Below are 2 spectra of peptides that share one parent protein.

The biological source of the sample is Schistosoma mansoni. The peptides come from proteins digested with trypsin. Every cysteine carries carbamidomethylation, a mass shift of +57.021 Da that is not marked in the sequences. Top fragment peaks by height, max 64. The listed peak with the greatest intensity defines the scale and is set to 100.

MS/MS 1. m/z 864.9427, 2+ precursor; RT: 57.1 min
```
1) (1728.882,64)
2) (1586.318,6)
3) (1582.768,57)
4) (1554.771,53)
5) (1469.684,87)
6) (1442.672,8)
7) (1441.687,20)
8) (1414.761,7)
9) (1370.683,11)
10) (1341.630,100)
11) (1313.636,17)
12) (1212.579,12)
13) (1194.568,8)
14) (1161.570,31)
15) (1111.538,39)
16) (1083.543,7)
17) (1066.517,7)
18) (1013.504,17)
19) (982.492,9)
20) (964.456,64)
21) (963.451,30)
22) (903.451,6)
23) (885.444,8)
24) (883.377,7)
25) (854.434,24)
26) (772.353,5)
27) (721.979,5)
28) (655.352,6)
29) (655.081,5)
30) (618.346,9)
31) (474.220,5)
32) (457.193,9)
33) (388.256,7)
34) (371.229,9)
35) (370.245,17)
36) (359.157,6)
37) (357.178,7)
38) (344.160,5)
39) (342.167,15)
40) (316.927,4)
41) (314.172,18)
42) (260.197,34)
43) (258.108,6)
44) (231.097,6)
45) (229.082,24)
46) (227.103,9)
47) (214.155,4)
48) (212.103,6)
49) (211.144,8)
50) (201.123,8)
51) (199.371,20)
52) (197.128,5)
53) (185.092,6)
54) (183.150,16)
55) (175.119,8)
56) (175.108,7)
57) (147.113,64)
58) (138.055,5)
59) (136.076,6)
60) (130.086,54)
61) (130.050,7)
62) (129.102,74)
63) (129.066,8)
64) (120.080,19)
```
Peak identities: 147.113 = y1 +K | 260.197 = y2 +L | 388.256 = y3 +Q | 618.346 = y5 +TE | 229.082 = b2 +[Acetyl]-GE | 342.167 = b3 +L | 457.193 = b4 +D | 854.434 = b7 +QLR | 982.492 = b8 +Q | 1111.538 = b9 +E | 1212.579 = b10 +T | 1341.630 = b11 +E | 1469.684 = b12 +Q | 1582.768 = b13 +L | 129.102 = y1-H2O | 130.086 = y1-NH3 | 370.245 = y3-H2O | 371.229 = y3-NH3 | 1370.683 = y11-NH3 | 1194.568 = b10-H2O | 314.172 = a3 | 1083.543 = a9 | 1313.636 = a11 | 1441.687 = a12 | 1554.771 = a13 | 1728.882 = precursor | 231.097 = internal ET | 258.108 = internal QE | 357.178 = internal LDQ | 359.157 = internal QET
Best hit: [Acetyl]-GELDQLRQETEQLK (very high, 99%)

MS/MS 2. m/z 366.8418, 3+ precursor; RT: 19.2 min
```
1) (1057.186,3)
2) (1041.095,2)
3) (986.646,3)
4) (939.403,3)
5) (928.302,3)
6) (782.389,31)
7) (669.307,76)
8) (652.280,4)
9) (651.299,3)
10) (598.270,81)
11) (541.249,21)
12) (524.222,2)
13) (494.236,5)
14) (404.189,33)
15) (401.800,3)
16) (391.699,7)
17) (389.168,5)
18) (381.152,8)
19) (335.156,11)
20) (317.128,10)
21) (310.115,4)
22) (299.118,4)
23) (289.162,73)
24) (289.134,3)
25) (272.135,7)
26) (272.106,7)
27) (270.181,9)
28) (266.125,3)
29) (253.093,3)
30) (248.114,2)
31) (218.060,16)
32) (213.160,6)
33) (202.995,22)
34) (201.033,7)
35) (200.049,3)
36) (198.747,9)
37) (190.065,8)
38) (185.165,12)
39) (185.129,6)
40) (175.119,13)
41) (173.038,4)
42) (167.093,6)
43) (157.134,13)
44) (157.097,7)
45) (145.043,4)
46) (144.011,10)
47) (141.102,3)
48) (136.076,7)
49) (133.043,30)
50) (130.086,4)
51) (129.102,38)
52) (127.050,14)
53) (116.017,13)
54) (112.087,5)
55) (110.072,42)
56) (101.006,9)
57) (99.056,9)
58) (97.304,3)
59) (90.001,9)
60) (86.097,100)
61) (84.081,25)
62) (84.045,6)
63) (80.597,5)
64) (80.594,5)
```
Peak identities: 175.119 = y1 +R | 289.162 = y2 +N | 404.189 = y3 +D | 541.249 = y4 +H | 598.270 = y5 +G | 669.307 = y6 +A | 335.156 = y6²⁺ | 782.389 = y7 +L | 391.699 = y7²⁺ | 218.060 = b2 +CG | 317.128 = b3 +V | 272.135 = y2-NH3 | 524.222 = y4-NH3 | 651.299 = y6-H2O | 652.280 = y6-NH3 | 200.049 = b2-H2O | 299.118 = b3-H2O | 133.043 = a1 | 190.065 = a2 | 289.134 = a3 | 129.102 = internal GV-CO | 157.097 = internal GV | 157.134 = internal LA-CO | 185.129 = internal LA | 185.165 = internal VL-CO | 213.160 = internal VL | 253.093 = internal HD | 266.125 = internal AGH | 270.181 = internal GVL | 310.115 = internal GHD | 381.152 = internal AGHD | 86.097 = imm(L/I) | 110.072 = imm(H) | 112.087 = imm(R-NH3)
Best hit: CGVLAGHDNR (very high, 99%)

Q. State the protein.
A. Guanine nucleotide-binding protein subunit beta (G4VA12).

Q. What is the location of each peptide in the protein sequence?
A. GELDQLRQETEQLK (2-15), CGVLAGHDNR (305-314).

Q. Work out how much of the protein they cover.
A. Together they cover 24 out of 340 residues (7%).